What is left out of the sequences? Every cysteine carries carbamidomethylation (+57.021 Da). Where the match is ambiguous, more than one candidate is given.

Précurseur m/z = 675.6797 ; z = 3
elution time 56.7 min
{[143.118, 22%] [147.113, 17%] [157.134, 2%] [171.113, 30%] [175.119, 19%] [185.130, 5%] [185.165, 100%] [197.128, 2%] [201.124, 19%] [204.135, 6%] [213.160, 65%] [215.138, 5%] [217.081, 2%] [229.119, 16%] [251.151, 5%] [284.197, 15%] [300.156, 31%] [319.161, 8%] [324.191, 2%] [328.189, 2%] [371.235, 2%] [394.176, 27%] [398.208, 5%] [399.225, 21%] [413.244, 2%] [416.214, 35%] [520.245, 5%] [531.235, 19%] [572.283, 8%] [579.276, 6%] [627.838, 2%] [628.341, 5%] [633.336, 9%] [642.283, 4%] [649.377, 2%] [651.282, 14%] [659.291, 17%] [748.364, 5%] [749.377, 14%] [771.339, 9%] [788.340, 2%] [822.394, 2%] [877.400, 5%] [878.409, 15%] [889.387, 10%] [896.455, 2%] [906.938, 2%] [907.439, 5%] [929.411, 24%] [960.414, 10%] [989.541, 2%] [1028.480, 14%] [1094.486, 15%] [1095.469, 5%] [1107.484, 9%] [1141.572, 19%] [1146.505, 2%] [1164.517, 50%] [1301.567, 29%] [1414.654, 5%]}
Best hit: VLAVEVLHGFATEGAHCSK (very strong)
Mods: only the fixed ones
Error: +1.1 ppm
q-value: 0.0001
Fragment matches: 143.118 (int AV-CO), 147.113 (y1), 157.134 (int LA-CO), 171.113 (int AV), 185.130 (int LA), 185.165 (a2), 201.124 (int VE-CO), 213.160 (b2), 229.119 (int VE), 251.151 (int LH), 284.197 (b3), 300.156 (int AVE), 328.189 (int VEV), 394.176 (y3), 399.225 (int AVEV), 531.235 (y4), 642.283 (y12-H2O++), 651.282 (y12++), 659.291 (y6), 748.364 (y14-H2O++), 788.340 (y7), 889.387 (y8), 896.455 (b17++), 906.938 (y17++), 907.439 (y17++ iso1), 960.414 (y9), 1107.484 (y10), 1146.505 (y11-H2O), 1164.517 (y11), 1301.567 (y12), 1414.654 (y13)

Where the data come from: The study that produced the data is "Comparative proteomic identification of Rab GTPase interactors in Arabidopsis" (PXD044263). The sample analysed here came from Arabidopsis thaliana. The sample: strain: Col-0; material: roots; treatment: naphthyl acetic acid; dose: 5 µM; time: 3 days after treatment (17 days growth); medium: 0.3x Murashige and Skoog, 1% sucrose, liquid; extract: anti-GFP co-immunoprecipitation of crosslinked microsomes. Peptides were generated by digestion with trypsin. Instrument for these spectra: Q Exactive.